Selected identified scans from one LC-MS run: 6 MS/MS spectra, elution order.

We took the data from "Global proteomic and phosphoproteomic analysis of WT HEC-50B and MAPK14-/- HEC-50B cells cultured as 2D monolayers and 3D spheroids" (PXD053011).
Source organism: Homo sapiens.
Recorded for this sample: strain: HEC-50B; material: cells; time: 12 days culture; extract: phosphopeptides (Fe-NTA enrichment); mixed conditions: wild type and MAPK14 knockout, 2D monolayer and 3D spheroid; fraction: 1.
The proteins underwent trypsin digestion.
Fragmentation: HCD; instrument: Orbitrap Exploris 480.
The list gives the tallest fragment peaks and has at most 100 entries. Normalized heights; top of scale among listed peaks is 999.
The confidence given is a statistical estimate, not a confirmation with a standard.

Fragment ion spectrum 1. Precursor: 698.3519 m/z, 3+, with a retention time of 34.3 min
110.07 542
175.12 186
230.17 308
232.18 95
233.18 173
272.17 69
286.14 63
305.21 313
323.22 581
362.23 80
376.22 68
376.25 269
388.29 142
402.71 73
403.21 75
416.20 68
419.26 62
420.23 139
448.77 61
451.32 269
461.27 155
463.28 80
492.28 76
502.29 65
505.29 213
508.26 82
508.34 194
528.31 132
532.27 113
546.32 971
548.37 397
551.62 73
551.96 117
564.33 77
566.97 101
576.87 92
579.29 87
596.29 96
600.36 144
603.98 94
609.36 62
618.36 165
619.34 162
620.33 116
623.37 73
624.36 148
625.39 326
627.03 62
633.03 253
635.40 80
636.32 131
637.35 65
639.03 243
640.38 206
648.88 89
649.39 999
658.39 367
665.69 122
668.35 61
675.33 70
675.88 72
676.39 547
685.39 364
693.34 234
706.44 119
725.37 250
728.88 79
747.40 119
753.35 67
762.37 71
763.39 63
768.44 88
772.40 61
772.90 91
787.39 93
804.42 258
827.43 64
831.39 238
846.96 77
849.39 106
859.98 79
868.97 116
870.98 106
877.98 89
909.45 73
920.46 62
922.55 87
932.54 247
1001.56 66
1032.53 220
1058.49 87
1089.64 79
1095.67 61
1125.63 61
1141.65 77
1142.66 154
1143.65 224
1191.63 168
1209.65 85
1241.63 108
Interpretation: [+304.2071]-GTT[+79.9663]PPRS[+79.9663]PEASPK[+304.2071] 0.99
PTMs: a TMTpro tag on the N-terminus, phosphorylation on T3, phosphorylation on S7 and a TMTpro tag on K13
Molecular formula: C72[13C]14H145N19[15N]4O32P2
Precursor error: +4.1 ppm
Protein's organism: Homo sapiens
What each peak is:
305.21: intact tag
362.23: b1
448.77: b6-98^2+
451.32: y1
463.28: b2
532.27: b7-98^2+
546.32: b3-98
548.37: y2
635.40: y3
665.69: precursor-98^3+
676.39: y10-98^2+
706.44: y4
725.37: y10^2+
932.54: y6
1001.56: y7-98

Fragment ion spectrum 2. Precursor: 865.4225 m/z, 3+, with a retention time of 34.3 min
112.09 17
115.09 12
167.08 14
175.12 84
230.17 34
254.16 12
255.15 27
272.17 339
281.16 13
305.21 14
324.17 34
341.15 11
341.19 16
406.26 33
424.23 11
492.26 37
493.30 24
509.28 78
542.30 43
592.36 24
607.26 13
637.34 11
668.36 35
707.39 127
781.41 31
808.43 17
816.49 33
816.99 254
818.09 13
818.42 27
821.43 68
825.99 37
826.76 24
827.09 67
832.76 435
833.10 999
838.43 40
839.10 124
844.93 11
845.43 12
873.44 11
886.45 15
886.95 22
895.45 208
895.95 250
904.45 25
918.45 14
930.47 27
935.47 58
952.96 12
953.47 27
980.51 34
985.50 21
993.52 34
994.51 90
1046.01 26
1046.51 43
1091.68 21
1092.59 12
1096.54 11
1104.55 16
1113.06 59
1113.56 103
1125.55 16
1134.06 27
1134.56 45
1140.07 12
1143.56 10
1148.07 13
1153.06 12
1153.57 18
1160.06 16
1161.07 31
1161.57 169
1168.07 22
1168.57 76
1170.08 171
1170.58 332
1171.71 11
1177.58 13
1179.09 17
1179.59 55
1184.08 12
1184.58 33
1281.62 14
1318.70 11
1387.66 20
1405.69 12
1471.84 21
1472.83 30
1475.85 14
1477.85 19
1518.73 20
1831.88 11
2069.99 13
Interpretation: [+304.2071]-TSVDTGQVSRPENPSQPAS[+79.9663]PR 0.99
PTMs: a TMTpro tag on the N-terminus and phosphorylation on S19
Molecular formula: C98[13C]7H174N31[15N]2O41P
Precursor error: -0.1 ppm
Protein's organism: Homo sapiens
What each peak is:
112.09: imm(R-17)
175.12: y1
254.16: y2-18
255.15: y2-17
272.17: y2
305.21: intact tag
341.15: internal-PEN
341.19: y3-98
406.26: b1
493.30: b2
509.28: y5-98
592.36: b3
607.26: y5
637.34: y6-98
668.36: b10^2+
707.39: b4
781.41: b12^2+
808.43: b5
821.43: y8-98
832.76: precursor-98^3+
833.10: precursor-98^3+ isotope
838.43: b13^2+
844.93: y16-98^2+
845.43: y16-98^2+ isotope
895.45: y17-98^2+
895.95: y17-98^2+ isotope
930.47: b15^2+
935.47: y9-98
952.96: y18-98^2+
953.47: y18-98^2+ isotope
985.50: b16-18^2+
993.52: b7
994.51: b16^2+
1046.01: y20-98^2+
1046.51: y20-98^2+ isotope
1092.59: b8
1113.06: b19-98^2+
1113.56: b19-98^2+ isotope
1161.57: y11-98
1318.70: b10-17

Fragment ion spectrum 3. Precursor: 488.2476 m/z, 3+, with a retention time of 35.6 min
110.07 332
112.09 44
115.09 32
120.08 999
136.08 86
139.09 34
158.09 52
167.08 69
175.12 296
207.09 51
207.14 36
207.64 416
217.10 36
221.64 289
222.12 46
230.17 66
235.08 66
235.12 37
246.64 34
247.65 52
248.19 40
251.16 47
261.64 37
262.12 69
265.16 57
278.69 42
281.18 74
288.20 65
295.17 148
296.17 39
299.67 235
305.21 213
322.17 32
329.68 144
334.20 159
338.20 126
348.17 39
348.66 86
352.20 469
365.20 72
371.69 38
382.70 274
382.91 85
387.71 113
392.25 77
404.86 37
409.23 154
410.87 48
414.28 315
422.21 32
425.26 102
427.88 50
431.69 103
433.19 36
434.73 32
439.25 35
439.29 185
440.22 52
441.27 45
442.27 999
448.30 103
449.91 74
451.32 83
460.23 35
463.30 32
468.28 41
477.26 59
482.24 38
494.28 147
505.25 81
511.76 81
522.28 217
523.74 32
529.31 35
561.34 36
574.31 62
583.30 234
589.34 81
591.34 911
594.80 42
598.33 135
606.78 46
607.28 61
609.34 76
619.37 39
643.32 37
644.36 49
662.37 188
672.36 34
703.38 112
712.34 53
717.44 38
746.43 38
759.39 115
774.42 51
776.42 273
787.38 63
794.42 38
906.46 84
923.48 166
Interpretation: [+304.2071]-HFNAPS[+79.9663]HIR 0.99
PTMs: a TMTpro tag on the N-terminus and phosphorylation on S6
Molecular formula: C56[13C]7H97N18[15N]2O18P
Precursor error: +0.5 ppm
Protein's organism: Homo sapiens
What each peak is:
110.07: imm(H)
112.09: imm(R-17)
120.08: imm(F)
158.09: y1-17
175.12: y1
221.64: b1^2+
247.65: y4-98^2+
262.12: internal-FN
288.20: y2
295.17: b2^2+
296.17: y5-98^2+
305.21: intact tag
352.20: b3^2+
387.71: b4^2+
414.28: a1
425.26: y3
442.27: b1
482.24: precursor-18^3+
494.28: y4-98
589.34: b2
591.34: y5-98
662.37: y6-98
703.38: b3
746.43: a4
774.42: b4
776.42: y7-98
923.48: y8-98

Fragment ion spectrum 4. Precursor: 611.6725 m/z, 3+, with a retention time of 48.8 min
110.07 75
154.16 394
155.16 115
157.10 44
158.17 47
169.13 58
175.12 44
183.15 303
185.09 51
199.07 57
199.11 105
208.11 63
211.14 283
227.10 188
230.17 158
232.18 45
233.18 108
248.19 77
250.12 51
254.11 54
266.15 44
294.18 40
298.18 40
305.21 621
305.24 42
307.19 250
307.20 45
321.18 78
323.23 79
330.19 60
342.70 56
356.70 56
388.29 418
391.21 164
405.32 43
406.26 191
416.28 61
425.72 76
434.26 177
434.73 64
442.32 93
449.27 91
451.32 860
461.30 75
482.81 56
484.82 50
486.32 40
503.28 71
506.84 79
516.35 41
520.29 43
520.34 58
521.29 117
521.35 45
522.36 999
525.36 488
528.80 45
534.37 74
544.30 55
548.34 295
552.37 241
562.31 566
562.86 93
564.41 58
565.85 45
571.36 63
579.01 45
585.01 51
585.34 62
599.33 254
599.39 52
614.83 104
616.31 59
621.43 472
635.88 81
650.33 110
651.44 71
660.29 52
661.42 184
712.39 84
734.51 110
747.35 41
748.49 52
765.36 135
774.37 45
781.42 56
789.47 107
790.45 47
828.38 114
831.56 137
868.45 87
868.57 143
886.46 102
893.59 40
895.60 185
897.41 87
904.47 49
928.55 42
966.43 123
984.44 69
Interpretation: [+304.2071]-GSVLQES[+79.9663]PVTK[+304.2071] 0.99
PTMs: a TMTpro tag on the N-terminus, phosphorylation on S7 and a TMTpro tag on K11
Molecular formula: C65[13C]14H136N15[15N]4O27P
Precursor error: +0.8 ppm
Protein's organism: Homo sapiens
What each peak is:
305.21: intact tag
449.27: b2
451.32: y1
520.34: a3
548.34: b3
552.37: y2
579.01: precursor-98^3+
651.44: y3
661.42: b4
748.49: y4
789.47: b5

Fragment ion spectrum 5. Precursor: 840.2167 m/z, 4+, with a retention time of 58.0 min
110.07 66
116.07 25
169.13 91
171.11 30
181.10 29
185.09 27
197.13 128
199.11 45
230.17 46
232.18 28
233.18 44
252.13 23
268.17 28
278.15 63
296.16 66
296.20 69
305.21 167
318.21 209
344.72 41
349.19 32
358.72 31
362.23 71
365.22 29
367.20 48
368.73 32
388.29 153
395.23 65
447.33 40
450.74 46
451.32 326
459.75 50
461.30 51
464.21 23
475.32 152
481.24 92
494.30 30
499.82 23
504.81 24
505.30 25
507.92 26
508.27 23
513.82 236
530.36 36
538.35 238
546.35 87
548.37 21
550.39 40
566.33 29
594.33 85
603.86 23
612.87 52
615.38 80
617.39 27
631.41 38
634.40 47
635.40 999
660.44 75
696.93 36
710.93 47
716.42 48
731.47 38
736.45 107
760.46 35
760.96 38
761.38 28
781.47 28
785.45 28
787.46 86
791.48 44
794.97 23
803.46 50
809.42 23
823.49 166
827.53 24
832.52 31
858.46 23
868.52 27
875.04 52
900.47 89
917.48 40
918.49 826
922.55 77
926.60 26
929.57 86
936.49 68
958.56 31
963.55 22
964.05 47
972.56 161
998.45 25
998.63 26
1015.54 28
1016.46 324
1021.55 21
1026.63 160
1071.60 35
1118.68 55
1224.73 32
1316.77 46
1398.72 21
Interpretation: [+304.2071]-GIAS[+79.9663]TSDPPTANIK[+304.2071]PTPVVSTPSK[+304.2071] 0.85; else [+304.2071]-GIAST[+79.9663]SDPPTANIK[+304.2071]PTPVVSTPSK[+304.2071] 0.10
The doubt is over which residue is modified.
PTMs: a TMTpro tag on the N-terminus, phosphorylation on S4, a TMTpro tag on K14 and a TMTpro tag on K24
Molecular formula: C127[13C]21H249N30[15N]6O48P
Precursor error: -1.1 ppm
Protein's organism: Homo sapiens
What each peak is for the leading candidate:
169.13: internal-PV-28
171.11: internal-PT-28
181.10: internal-PT-18
185.09: internal-PS
197.13: internal-PV
199.11: internal-PT
278.15: internal-PPT-18
296.16: internal-PPT
296.20: internal-PVV
305.21: intact tag
318.21: y3^2+
362.23: b1
367.20: internal-PPTA
368.73: y4^2+
395.23: internal-PTPV
447.33: a2
451.32: y1
475.32: b2
481.24: internal-PPTAN
494.30: internal-PTPVV
530.36: internal-K[+304.2071]P
538.35: y2
546.35: b3
594.33: internal-PPTANI
615.38: b4-98
617.39: y3-18
631.41: internal-K[+304.2071]PT
635.40: y3
660.44: internal-NIK[+304.2071]
716.42: b5-98
731.47: internal-ANIK[+304.2071]
736.45: y4
781.47: y17^3+
803.46: b6-98
823.49: y5
875.04: y11^2+
918.49: b7-98
922.55: y6
929.57: internal-PTANIK[+304.2071]
972.56: b14-98^2+
998.45: b7-18
1015.54: b8-98
1016.46: b7
1021.55: b14^2+
1071.60: b16-98^2+
1118.68: y8
1316.77: y10
1398.72: b12-98

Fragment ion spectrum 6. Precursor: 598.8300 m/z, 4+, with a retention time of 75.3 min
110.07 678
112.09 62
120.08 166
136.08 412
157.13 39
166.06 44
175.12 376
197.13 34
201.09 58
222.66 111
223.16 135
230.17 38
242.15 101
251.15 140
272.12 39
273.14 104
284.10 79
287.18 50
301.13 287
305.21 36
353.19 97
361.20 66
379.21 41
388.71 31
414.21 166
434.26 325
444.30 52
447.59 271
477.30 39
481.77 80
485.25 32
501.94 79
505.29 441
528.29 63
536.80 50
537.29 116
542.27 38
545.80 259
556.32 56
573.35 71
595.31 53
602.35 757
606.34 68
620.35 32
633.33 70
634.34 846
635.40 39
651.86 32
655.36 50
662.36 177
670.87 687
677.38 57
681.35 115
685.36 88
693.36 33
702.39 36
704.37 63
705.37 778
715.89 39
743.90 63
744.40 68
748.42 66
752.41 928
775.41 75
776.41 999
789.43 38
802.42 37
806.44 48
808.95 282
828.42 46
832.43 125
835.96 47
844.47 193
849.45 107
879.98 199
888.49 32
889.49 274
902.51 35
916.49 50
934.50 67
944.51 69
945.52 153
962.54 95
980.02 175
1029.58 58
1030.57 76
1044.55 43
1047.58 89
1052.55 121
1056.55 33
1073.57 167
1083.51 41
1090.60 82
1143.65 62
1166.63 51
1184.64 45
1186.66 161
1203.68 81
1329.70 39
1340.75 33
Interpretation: [+304.2071]-EAEAAIYHLQLFEELRR 0.99
PTMs: a TMTpro tag on the N-terminus
Molecular formula: C102[13C]7H171N27[15N]2O31
Precursor error: +1.6 ppm
Protein's organism: Homo sapiens
What each peak is:
110.07: imm(H)
112.09: imm(R-17)
120.08: imm(F)
136.08: imm(Y)
175.12: y1
201.09: internal-AE
222.66: y3^2+
223.16: internal-HL-28
242.15: internal-LQ
251.15: internal-HL
272.12: internal-AEA
273.14: internal-YH-28
287.18: y4^2+
301.13: internal-YH
305.21: intact tag
379.21: internal-HLQ
414.21: internal-IYH
434.26: b1
444.30: y3
447.59: y10^3+
477.30: a2
481.77: y7^2+
485.25: internal-AIYH
501.94: y11^3+
505.29: b2
536.80: y8-18^2+
537.29: y8-17^2+
542.27: internal-YHLQ
545.80: y8^2+
556.32: y4-17
573.35: y4
595.31: b8^2+
602.35: y9^2+
606.34: a3
634.34: b3
651.86: b9^2+
662.36: y10-17^2+
670.87: y10^2+
677.38: a4
685.36: y5-17
702.39: y5
705.37: b4
715.89: b10^2+
743.90: y11-17^2+
744.40: y11-17^2+ isotope
748.42: a5
752.41: y11^2+
776.41: b5
808.95: y12^2+
832.43: y6-17
835.96: y13-17^2+
844.47: y13^2+
849.45: y6
879.98: y14^2+
889.49: b6
944.51: y15^2+
945.52: y7-17
962.54: y7
980.02: y16^2+
1052.55: b7
1073.57: y8-17
1090.60: y8
1186.66: y9-17
1203.68: y9
1340.75: y10